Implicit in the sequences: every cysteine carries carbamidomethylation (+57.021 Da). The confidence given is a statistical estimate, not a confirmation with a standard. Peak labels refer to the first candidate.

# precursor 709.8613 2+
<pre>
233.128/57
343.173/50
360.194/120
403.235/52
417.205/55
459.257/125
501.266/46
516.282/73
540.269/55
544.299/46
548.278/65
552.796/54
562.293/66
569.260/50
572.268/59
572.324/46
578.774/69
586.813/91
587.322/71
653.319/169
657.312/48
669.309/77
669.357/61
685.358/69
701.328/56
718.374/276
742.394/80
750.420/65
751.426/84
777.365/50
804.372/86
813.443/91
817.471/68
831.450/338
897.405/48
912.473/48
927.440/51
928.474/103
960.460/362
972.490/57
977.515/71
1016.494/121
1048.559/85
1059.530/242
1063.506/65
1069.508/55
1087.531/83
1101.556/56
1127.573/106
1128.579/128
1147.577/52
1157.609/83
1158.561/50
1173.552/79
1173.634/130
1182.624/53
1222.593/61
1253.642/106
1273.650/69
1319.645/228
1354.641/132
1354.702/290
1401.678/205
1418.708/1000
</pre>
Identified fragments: b3+ 360.194 | b4+ 459.257 | b5+ 516.282 | y7+ 804.372 | y9+ 960.460 | y10+ 1059.530 | b10+ 1087.531 | b11-H2O+ 1182.624 | y11+ 1222.593 | b12-H2O+ 1253.642 | y12+ 1319.645 | prec+ 1418.708
Assignment: VPYVGVDKDNLAE
Estimated probability: 99%
Modified residues: none; Formula: C63H99N15O22; Calculated monoisotopic mass: 1417.7089 Da; Error: -0.6 ppm; Backbone bonds with an ion: 7 of 12; From protein: D-galactose/methyl-galactoside binding periplasmic protein MglB (mglB, P0AEE5); Protein's organism: Escherichia coli; Peptide ends: one end was not made by the enzyme; Order not fixed by the main ion series: D7-N10, L11-E13

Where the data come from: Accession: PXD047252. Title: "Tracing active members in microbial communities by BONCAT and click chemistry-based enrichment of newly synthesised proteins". Species listed for the study: Saccharomyces cerevisiae and Escherichia coli str. K-12 substr. W3110. Sample details: extract: newly synthesised protein eluate (amino acid-blocked streptavidin beads). The protein sample was treated with trypsin for digestion. The instrument was Bruker Daltonics timsTOF series.